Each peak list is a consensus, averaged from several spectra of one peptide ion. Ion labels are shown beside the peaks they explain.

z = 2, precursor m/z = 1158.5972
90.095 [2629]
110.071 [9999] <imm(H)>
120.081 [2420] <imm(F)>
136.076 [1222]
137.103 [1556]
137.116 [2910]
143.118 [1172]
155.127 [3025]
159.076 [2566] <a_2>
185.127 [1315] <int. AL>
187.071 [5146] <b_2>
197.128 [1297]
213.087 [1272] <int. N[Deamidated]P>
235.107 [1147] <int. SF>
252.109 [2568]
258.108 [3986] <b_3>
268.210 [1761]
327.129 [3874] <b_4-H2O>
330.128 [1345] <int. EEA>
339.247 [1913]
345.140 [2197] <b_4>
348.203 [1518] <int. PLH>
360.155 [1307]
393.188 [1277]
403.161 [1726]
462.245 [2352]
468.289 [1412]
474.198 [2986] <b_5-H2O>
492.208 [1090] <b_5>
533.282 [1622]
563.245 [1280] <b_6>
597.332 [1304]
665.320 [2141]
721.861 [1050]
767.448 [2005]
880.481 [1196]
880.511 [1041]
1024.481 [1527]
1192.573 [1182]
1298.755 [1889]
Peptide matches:
1) DAASFAPLHN[Deamidated]PAHLIGIEEALK[Deamidated] - low, 60%
2) anything else - low, 40%

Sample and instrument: The sample was prepared from Escherichia coli. MS/MS fragmentation: HCD.